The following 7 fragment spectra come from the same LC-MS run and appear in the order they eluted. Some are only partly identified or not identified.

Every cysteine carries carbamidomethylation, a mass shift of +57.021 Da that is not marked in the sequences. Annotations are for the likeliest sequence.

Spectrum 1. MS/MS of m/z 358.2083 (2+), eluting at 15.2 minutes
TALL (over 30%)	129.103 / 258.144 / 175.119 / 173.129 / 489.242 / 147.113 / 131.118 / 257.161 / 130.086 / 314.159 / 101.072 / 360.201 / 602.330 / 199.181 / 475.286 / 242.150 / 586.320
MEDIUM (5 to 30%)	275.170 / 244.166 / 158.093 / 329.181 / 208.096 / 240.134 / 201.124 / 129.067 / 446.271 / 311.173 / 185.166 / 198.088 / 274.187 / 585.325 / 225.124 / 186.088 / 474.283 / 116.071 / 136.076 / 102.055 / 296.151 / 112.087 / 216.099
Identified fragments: no assignments
Putative peptide: no reliable match
Precursor neutral mass: 714.402 Da

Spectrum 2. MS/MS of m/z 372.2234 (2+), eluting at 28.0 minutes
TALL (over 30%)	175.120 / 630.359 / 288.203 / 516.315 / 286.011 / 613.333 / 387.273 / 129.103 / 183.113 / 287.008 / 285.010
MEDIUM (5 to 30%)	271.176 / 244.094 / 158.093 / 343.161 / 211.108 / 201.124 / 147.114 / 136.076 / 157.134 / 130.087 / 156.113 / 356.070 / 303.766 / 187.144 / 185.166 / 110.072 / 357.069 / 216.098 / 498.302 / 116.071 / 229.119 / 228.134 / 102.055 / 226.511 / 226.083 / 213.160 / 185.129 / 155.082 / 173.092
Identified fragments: no assignments
Putative peptide: no reliable match
Precursor neutral mass: 742.432 Da

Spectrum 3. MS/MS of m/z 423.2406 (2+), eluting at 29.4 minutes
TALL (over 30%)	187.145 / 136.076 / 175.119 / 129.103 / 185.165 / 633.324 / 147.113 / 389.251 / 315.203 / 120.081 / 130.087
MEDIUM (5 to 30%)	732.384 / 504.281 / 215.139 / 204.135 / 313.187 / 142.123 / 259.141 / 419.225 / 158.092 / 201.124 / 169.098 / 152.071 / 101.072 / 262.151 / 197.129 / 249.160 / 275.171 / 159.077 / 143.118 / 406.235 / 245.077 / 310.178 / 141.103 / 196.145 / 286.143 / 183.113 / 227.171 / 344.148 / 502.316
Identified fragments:
y1 +R	175.119
y3 +LT	389.251
y4 +D	504.281
y5 +E	633.324
y6 +V	732.384
y1-NH3	158.092
y2-NH3	259.141
a2	185.165
int VED	344.148
Putative peptide: IVEDLTR
Est. probability: 95%
Cleavages seen: 5 of 6; Precursor neutral mass: 844.467 Da

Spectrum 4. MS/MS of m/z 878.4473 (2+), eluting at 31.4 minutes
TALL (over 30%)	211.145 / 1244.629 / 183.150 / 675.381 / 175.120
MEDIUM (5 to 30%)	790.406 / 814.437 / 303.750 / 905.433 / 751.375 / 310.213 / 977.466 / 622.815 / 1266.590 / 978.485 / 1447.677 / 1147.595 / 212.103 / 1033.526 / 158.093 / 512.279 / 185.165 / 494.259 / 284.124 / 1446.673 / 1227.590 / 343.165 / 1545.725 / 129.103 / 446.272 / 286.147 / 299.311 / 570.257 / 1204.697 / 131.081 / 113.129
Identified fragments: no assignments
Putative peptide: unidentified
Precursor neutral mass: 1754.880 Da

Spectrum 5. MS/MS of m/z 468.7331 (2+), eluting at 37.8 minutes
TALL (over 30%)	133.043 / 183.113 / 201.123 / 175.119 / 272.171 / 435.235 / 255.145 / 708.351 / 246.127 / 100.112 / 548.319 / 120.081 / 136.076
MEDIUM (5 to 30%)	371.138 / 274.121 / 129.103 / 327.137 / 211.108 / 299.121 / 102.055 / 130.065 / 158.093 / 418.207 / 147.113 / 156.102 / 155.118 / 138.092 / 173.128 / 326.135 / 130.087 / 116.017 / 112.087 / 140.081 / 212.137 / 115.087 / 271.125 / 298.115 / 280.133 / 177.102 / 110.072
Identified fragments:
y1 +R	175.119
y2 +P	272.171
y3 +Y	435.235
y4 +L	548.319
y5 +C	708.351
y1-NH3	158.093
y2-NH3	255.145
y3-NH3	418.207
b2-H2O	211.108
b3-H2O	371.138
a1	102.055
a2	201.123
int CL-CO	246.127
int CL	274.121
immonium R-NH3	112.087
immonium C(cam)	133.043
immonium Y	136.076
Putative peptide: EVCLYPR
Est. probability: 95%
Cleavages seen: 5 of 6; Precursor neutral mass: 935.452 Da

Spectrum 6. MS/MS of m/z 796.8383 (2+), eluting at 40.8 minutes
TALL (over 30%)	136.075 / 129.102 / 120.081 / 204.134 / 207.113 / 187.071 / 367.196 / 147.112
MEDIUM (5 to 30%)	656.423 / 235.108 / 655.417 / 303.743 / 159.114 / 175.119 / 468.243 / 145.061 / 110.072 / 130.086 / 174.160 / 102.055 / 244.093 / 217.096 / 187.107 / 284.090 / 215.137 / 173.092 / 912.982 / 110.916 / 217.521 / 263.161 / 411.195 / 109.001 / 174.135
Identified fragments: no assignments
Putative peptide: no reliable match
Precursor neutral mass: 1591.662 Da

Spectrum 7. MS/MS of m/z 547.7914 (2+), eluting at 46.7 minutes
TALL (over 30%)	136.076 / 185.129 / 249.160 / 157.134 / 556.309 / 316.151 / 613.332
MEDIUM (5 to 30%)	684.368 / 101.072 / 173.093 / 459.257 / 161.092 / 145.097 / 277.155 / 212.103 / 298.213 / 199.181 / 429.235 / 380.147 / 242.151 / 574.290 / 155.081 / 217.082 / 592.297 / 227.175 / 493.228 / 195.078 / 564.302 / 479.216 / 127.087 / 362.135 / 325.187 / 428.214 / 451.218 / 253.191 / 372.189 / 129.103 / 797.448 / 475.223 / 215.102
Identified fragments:
y2 +AA	161.092
b2 +LY	277.155
b4 +TD	493.228
b5 +V	592.297
y4-H2O	372.189
b4-H2O	475.223
b5-H2O	574.290
a2	249.160
a5	564.302
int TDV	316.151
int YTD-H2O	362.135
int YTD	380.147
int TDVI	429.235
int YTDV	479.216
immonium Q	101.072
immonium Y	136.076
Putative peptide: LYTDVIQTAA
Est. probability: 80%
Precursor neutral mass: 1093.568 Da

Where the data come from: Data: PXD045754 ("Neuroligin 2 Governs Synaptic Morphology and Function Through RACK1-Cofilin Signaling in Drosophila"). Organism of origin: Drosophila melanogaster. Recorded for this sample: extract: affinity pull-down. Protein cleavage by trypsin. Run on Q Exactive, fragmented with HCD.